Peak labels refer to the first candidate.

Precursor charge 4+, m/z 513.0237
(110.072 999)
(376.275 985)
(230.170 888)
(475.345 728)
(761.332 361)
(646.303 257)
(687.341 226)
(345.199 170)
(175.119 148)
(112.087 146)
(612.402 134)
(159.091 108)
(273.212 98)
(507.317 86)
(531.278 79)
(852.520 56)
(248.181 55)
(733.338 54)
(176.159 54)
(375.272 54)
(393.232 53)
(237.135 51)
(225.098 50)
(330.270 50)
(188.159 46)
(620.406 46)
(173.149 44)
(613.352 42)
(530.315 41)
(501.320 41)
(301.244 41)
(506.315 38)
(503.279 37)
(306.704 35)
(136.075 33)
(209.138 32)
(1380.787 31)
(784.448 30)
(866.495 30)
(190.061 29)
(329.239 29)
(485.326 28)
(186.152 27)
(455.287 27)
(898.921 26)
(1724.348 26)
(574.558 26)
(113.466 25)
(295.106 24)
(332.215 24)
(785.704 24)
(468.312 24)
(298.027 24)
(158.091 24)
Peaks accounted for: y1+ +K[TMT6plex] (376.275), y2+ +V (475.345), y3+ +H (612.402), y3++ (306.704), y5+ +GD (784.448), b1+ +[TMT6plex]-D (345.199), b2+ +W (531.278), b3+ +D (646.303), b4+ +D (761.332), a2+ (503.279), a4+ (733.338), internal HV-CO (209.138), internal HV (237.135), internal K[TMT6plex]GD (530.315), immonium H (110.072), immonium W (159.091), whole tag (230.170)
Likeliest peptide: [TMT6plex]-DWDDM[Oxidation]K[TMT6plex]GDHVK[TMT6plex]
Confidence: very high
Modifications: a TMT 6/10/11-plex tag on the N-terminus, oxidation on M5, a TMT 6/10/11-plex tag on K6 and a TMT 6/10/11-plex tag on K11; Monoisotopic mass: 2048.0606 Da; Explained intensity: 73%; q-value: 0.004; Protein match: Tyrosine-protein kinase Fyn (FYN, P06241); Species: Homo sapiens; Neutral mass: 2048.066 Da; Order not shown by the fragments: M5-K6, G7-D8

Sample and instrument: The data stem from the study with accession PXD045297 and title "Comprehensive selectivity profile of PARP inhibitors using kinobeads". Organism(s): Homo sapiens. Experimental condition: material: lysate mix of HEK293, K-562, HepG2 cells and placenta; method: kinobeads pull-down, TMT labelled. Digested with trypsin.